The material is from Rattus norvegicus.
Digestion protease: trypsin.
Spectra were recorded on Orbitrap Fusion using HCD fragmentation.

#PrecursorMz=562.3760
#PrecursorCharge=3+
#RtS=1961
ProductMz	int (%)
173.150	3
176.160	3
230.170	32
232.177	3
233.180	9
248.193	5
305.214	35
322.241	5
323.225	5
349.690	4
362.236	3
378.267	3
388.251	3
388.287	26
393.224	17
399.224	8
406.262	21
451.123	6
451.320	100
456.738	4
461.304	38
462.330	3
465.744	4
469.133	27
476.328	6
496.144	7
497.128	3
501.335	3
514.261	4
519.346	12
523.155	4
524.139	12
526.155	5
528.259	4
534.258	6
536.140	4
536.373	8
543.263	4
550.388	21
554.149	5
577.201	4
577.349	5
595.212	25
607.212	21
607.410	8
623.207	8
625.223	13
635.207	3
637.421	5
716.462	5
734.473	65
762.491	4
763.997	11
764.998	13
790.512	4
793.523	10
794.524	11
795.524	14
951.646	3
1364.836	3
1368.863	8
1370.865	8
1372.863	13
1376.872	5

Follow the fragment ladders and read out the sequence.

Precursor m/z = 562.3760, charge = 3+, neutral mass = 1684.106 Da.

y ladder, starting at 19.018 for water plus a proton, read from the C-terminus:
y1 451.320: +432.302 = K(+304.21)
y2 550.388: +99.068 = V
y3 637.421: +87.033 = S
y4 734.473: +97.052 = P
End of the y ladder to MH+: 950.64 = an open gap

b ladder as read from the N-terminus, with a proton (1.007) as the base:
b1 406.262: +405.255 = T with the terminal +304.21
b2 519.346: +113.084 = L/I
b3 951.646: +432.300 = K(+304.21)

The matching sequence is [+304.2071]-TLK[+304.2071]PSVK[+304.2071], which has a calculated mass of 1684.107 Da. The ladders do not distinguish L from I.

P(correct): 99%
Fragment ions: y_1 +K[+304.2071] (451.320) | y_2 +V (550.388) | y_3 +S (637.421) | y_4 +P (734.473) | b_1 +[+304.2071]-T (406.262) | b_2 +L (519.346) | b_3 +K[+304.2071] (951.646) | b_3²⁺ (476.328) | y_4-H2O (716.462) | b_2-H2O (501.335) | a_1 (378.267) | intact tag (305.214)